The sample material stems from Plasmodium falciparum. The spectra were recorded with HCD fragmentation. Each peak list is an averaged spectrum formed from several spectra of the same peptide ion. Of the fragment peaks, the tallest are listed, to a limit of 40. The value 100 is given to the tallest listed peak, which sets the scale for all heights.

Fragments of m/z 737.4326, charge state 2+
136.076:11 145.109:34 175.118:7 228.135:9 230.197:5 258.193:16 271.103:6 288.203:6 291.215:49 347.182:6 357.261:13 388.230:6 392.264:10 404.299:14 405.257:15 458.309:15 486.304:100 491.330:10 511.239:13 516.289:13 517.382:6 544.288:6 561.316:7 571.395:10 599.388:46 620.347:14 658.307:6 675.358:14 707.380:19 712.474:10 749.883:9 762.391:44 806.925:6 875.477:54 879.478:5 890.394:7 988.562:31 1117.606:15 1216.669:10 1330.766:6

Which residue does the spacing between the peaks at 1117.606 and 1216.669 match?
A gap of 99.063 fits valine (V), residue mass 99.068.

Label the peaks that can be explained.
175.12 y1; 288.20 y2; 561.32 y4; 675.36 y5; 762.39 y6; 875.48 y7; 988.56 y8; 1117.61 y9; 1216.67 y10; 258.19 b1; 357.26 b2; 486.30 b3; 599.39 b4; 712.47 b5; 544.29 y4-NH3; 230.20 a1; 458.31 a3; 571.40 a4; 145.11 cleaved tag

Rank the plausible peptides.
[+144.1021]-LVEIISNC[+57.0215]ILR (99%)

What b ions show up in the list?
b1, b2, b3, b4 and b5.